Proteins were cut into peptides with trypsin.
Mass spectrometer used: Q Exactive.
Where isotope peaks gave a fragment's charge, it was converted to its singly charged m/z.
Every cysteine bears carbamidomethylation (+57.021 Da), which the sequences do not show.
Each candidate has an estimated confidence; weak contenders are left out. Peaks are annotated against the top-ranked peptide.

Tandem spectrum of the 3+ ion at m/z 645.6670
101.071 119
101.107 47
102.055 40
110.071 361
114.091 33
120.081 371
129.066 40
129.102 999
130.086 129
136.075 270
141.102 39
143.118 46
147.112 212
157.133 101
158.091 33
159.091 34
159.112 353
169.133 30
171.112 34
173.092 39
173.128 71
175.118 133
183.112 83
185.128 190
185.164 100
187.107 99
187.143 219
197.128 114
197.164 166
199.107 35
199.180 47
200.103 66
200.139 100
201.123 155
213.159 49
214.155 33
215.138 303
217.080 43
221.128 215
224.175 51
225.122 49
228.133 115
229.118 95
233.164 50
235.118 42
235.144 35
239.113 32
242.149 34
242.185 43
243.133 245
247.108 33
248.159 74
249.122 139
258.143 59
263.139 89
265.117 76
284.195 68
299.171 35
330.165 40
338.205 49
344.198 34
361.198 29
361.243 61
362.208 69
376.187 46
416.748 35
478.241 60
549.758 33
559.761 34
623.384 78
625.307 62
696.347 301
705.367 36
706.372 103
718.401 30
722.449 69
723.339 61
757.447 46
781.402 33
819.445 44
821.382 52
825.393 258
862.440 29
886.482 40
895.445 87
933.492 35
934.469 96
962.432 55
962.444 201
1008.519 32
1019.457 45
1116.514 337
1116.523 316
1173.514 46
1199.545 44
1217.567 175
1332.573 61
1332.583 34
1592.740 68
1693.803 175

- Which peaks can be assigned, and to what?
  y1+ 175.118, y4+ 478.241, y5+ 625.307, y6+ 696.347, y7+ 825.393, y8+ 962.444, y9+ 1019.457, y10+ 1116.523, y11+ 1217.567, y12+ 1332.583, y13++ 723.339, y14+ 1592.740, y15+ 1693.803, b2+ 242.185, b6+ 718.401, b7+ 819.445, y1-NH3+ 158.091, y10-H2O++ 549.758, y11-H2O+ 1199.545, b2-H2O+ 224.175, a1+ 101.107, LDT internal 330.165, ITF-H2O internal 344.198, ITF internal 362.208, FLD internal 376.187, immonium E 102.055, immonium H 110.071, immonium F 120.081

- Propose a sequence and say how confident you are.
  - KITFLDTPGHEAFTAMR, 0.99

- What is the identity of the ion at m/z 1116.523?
  m/z: 1116.523 | Ion: y10+ | Description: the last 10 residues (PGHEAFTAMR), charge 1+

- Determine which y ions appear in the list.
  y1, y4, y5, y6, y7, y8, y9, y10, y11, y12, y13, y14 and y15.

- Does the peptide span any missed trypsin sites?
  missed=1; after K1.